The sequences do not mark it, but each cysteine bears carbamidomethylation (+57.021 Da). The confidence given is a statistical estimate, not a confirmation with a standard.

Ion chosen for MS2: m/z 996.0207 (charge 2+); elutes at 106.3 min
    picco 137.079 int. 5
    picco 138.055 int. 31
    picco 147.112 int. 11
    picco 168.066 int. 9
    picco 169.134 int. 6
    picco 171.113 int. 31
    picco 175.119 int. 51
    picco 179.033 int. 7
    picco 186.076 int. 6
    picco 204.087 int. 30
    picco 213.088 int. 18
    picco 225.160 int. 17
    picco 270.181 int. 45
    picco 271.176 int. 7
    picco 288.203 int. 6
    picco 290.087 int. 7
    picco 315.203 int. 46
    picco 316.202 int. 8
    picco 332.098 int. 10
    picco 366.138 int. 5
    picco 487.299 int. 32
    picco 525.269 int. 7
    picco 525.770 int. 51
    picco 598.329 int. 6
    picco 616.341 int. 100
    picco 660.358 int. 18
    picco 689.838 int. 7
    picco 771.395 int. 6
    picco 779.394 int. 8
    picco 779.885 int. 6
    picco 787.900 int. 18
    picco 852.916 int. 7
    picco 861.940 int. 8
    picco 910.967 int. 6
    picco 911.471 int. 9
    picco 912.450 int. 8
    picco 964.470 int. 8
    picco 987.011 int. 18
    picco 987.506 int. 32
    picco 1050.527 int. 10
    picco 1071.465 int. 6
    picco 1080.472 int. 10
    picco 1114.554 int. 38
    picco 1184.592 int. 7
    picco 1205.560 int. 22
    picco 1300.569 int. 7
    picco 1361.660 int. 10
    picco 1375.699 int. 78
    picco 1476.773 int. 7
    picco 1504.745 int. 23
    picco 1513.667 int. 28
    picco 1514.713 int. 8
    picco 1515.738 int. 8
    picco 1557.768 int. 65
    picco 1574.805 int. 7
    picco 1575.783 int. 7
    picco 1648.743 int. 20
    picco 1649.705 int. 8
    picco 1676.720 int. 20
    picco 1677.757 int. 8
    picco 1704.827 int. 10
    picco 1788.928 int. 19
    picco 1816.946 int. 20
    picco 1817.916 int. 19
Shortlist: {"VAVFPVGVGDRYDEAQLR": "99%"}
Modifications: none
Elemental formula: C89H139N25O27
Calculated monoisotopic mass: 1990.0272 Da
Error: -0.2 ppm
Explained intensity: 52%
Protein: von Willebrand factor (Vwf, Q8CIZ8)
Position in protein: 1820-1837
What each peak is:
    picco 137.079 int. 5 (n/a)
    picco 138.055 int. 31 (n/a)
    picco 147.112 int. 11 (n/a)
    picco 168.066 int. 9 (n/a)
    picco 169.134 int. 6 (n/a)
    picco 171.113 int. 31 (b2)
    picco 175.119 int. 51 (y1)
    picco 179.033 int. 7 (n/a)
    picco 186.076 int. 6 (n/a)
    picco 204.087 int. 30 (n/a)
    picco 213.088 int. 18 (n/a)
    picco 225.160 int. 17 (n/a)
    picco 270.181 int. 45 (b3)
    picco 271.176 int. 7 (y2-NH3)
    picco 288.203 int. 6 (y2)
    picco 290.087 int. 7 (n/a)
    picco 315.203 int. 46 (n/a)
    picco 316.202 int. 8 (n/a)
    picco 332.098 int. 10 (n/a)
    picco 366.138 int. 5 (n/a)
    picco 487.299 int. 32 (y4)
    picco 525.269 int. 7 (internal PVGVGD)
    picco 525.770 int. 51 (n/a)
    picco 598.329 int. 6 (y5-H2O)
    picco 616.341 int. 100 (y5)
    picco 660.358 int. 18 (n/a)
    picco 689.838 int. 7 (y12^2+)
    picco 771.395 int. 6 (n/a)
    picco 779.394 int. 8 (b15-H2O^2+)
    picco 779.885 int. 6 (b15-NH3^2+)
    picco 787.900 int. 18 (y14^2+)
    picco 852.916 int. 7 (y15-NH3^2+)
    picco 861.940 int. 8 (n/a)
    picco 910.967 int. 6 (y16^2+)
    picco 911.471 int. 9 (y16^2+ isotope)
    picco 912.450 int. 8 (n/a)
    picco 964.470 int. 8 (n/a)
    picco 987.011 int. 18 (precursor-H2O^2+)
    picco 987.506 int. 32 (precursor-NH3^2+)
    picco 1050.527 int. 10 (y8)
    picco 1071.465 int. 6 (n/a)
    picco 1080.472 int. 10 (n/a)
    picco 1114.554 int. 38 (n/a)
    picco 1184.592 int. 7 (n/a)
    picco 1205.560 int. 22 (y10-NH3)
    picco 1300.569 int. 7 (n/a)
    picco 1361.660 int. 10 (n/a)
    picco 1375.699 int. 78 (b13)
    picco 1476.773 int. 7 (n/a)
    picco 1504.745 int. 23 (b14)
    picco 1513.667 int. 28 (n/a)
    picco 1514.713 int. 8 (n/a)
    picco 1515.738 int. 8 (n/a)
    picco 1557.768 int. 65 (b15-H2O)
    picco 1574.805 int. 7 (y14)
    picco 1575.783 int. 7 (b15)
    picco 1648.743 int. 20 (n/a)
    picco 1649.705 int. 8 (n/a)
    picco 1676.720 int. 20 (n/a)
    picco 1677.757 int. 8 (n/a)
    picco 1704.827 int. 10 (y15-NH3)
    picco 1788.928 int. 19 (n/a)
    picco 1816.946 int. 20 (n/a)
    picco 1817.916 int. 19 (n/a)

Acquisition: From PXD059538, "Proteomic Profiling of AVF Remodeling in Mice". Sampled organism(s): Mus musculus. The study examines early vascular remodeling after arteriovenous fistula (AVF) creation in mice. Inferior vena cava tissue was collected at postoperative day 7 from AVF and sham-operated male mice and profiled by proteomics to find differentially expressed proteins and pathways. Recorded for this sample: material: inferior vena cava tissue; time: postoperative day 7. The proteins underwent trypsin digestion. Measured on Q Exactive HF.